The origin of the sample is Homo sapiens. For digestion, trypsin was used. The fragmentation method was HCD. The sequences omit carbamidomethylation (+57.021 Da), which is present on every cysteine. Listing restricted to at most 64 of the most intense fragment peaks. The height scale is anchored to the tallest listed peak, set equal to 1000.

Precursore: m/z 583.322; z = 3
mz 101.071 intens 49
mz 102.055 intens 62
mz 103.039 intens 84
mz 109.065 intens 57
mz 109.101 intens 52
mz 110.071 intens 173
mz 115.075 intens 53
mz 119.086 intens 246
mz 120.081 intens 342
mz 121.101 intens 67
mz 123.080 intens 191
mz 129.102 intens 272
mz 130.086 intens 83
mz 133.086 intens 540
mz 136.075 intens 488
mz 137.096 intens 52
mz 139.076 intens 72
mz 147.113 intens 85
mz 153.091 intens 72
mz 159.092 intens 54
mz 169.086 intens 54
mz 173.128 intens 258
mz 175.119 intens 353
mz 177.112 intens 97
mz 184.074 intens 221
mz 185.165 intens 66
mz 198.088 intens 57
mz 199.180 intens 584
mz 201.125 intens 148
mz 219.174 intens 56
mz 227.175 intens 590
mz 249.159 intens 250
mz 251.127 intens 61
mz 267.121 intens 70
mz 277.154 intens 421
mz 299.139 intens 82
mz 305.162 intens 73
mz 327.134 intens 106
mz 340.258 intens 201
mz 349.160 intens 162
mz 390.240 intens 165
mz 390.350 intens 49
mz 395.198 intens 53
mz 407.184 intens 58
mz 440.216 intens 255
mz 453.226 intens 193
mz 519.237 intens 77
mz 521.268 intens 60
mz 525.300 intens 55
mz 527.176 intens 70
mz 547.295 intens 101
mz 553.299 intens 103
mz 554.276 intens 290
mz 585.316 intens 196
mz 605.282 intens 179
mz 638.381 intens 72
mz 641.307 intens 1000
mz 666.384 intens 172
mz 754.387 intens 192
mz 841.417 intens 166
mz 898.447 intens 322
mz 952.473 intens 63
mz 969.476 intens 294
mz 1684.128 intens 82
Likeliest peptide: ILLYYIAGSLSTMFR
ID confidence: 0.99
Modified residues: none | Elemental formula: C83H130N18O21S | Monoisotopic mass: 1746.9379 Da | Bonds covered: 11 of 14 | Species: Homo sapiens | Precursor neutral mass: 1746.944 Da
Assignments:
mz 101.071 intens 49 unknown
mz 102.055 intens 62 unknown
mz 103.039 intens 84 unknown
mz 109.065 intens 57 unknown
mz 109.101 intens 52 unknown
mz 110.071 intens 173 unknown
mz 115.075 intens 53 unknown
mz 119.086 intens 246 unknown
mz 120.081 intens 342 immonium F
mz 121.101 intens 67 unknown
mz 123.080 intens 191 unknown
mz 129.102 intens 272 unknown
mz 130.086 intens 83 unknown
mz 133.086 intens 540 unknown
mz 136.075 intens 488 immonium Y
mz 137.096 intens 52 unknown
mz 139.076 intens 72 unknown
mz 147.113 intens 85 unknown
mz 153.091 intens 72 unknown
mz 159.092 intens 54 unknown
mz 169.086 intens 54 unknown
mz 173.128 intens 258 internal SL-CO
mz 175.119 intens 353 y1
mz 177.112 intens 97 unknown
mz 184.074 intens 221 unknown
mz 185.165 intens 66 unknown
mz 198.088 intens 57 unknown
mz 199.180 intens 584 a2
mz 201.125 intens 148 internal SL
mz 219.174 intens 56 unknown
mz 227.175 intens 590 b2
mz 249.159 intens 250 internal LY-CO
mz 251.127 intens 61 unknown
mz 267.121 intens 70 unknown
mz 277.154 intens 421 internal LY
mz 299.139 intens 82 internal YY-CO
mz 305.162 intens 73 y2-NH3
mz 327.134 intens 106 internal YY
mz 340.258 intens 201 b3
mz 349.160 intens 162 unknown
mz 390.240 intens 165 internal LLY
mz 390.350 intens 49 unknown
mz 395.198 intens 53 unknown
mz 407.184 intens 58 unknown
mz 440.216 intens 255 internal LYY
mz 453.226 intens 193 y3
mz 519.237 intens 77 unknown
mz 521.268 intens 60 unknown
mz 525.300 intens 55 unknown
mz 527.176 intens 70 unknown
mz 547.295 intens 101 unknown
mz 553.299 intens 103 internal LLYY
mz 554.276 intens 290 y4
mz 585.316 intens 196 unknown
mz 605.282 intens 179 unknown
mz 638.381 intens 72 unknown
mz 641.307 intens 1000 y5
mz 666.384 intens 172 b5
mz 754.387 intens 192 y6
mz 841.417 intens 166 y7
mz 898.447 intens 322 y8
mz 952.473 intens 63 unknown
mz 969.476 intens 294 y9
mz 1684.128 intens 82 unknown